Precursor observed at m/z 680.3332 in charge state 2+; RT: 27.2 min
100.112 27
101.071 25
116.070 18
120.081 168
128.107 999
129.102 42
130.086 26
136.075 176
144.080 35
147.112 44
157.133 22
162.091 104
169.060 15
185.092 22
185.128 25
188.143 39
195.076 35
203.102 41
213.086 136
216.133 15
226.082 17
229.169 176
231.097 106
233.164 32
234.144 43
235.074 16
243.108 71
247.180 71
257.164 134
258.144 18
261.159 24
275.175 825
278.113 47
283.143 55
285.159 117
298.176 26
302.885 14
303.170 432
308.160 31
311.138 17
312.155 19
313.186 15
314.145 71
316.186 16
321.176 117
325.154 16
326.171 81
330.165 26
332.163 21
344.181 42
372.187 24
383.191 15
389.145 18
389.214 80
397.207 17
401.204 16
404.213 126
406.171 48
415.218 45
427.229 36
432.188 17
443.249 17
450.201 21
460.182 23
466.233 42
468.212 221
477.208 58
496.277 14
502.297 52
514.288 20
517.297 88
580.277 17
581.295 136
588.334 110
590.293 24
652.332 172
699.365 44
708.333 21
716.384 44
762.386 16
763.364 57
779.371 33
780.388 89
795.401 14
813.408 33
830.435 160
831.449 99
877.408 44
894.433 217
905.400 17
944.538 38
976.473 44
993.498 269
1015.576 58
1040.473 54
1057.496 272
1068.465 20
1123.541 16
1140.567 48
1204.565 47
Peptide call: [+42.0106]-IFYNQAIM[+15.9949]SSK - probable, 85% / other - unlikely, 15%
Calculated monoisotopic mass: 1358.6540 Da
Share of listed intensity explained: 73%
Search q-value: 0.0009
Protein match: Methylcrotonoyl-CoA carboxylase beta chain, mitochondrial (Mccc2, Q3ULD5)
Location: 194-204
Measured neutral mass: 1358.652 Da
Fragment ions: Q immonium at 101.07 | F immonium at 120.08 | a1+ at 128.11 | y1-H2O+ at 129.10 | y1-NH3+ at 130.09 | Y immonium at 136.08 | y1+ at 147.11 | internal AI-CO at 157.13 | internal AI at 185.13 | y2-H2O+ at 216.13 | y2+ at 234.14 | internal M[+15.9949]S at 235.07 | internal NQ at 243.11 | a2+ at 275.18 | internal YN at 278.11 | internal FY-CO at 283.14 | b2-H2O+ at 285.16 | b2+ at 303.17 | internal FY at 311.14 | internal QAI at 313.19 | internal NQA at 314.15 | y3+ at 321.18 | internal AIM[+15.9949] at 332.16 | y4-CH4SO+ at 404.21 | internal YNQ at 406.17 | internal NQAI at 427.23 | y4-H2O+ at 450.20 | b3+ at 466.23 | y4+ at 468.21 | internal YNQA at 477.21 | y5-CH4SO+ at 517.30 | b4+ at 580.28 | y5+ at 581.30 | y6-CH4SO+ at 588.33 | y6+ at 652.33 | b5+ at 708.33 | y7-H2O+ at 762.39 | y7-NH3+ at 763.36 | b6+ at 779.37 | y7+ at 780.39 | y8-CH4SO+ at 830.44 | y8-NH3+ at 877.41 | y8+ at 894.43 | y9-CH4SO+ at 993.50 | y9-NH3+ at 1040.47 | y9+ at 1057.50 | y10-CH4SO+ at 1140.57 | y10+ at 1204.57

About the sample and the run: The sample analysed here came from Mus musculus. Sample details: treatment: anti-MCCA antibody pull-down. The digesting enzyme was trypsin. Fragmentation: HCD; instrument: Q Exactive.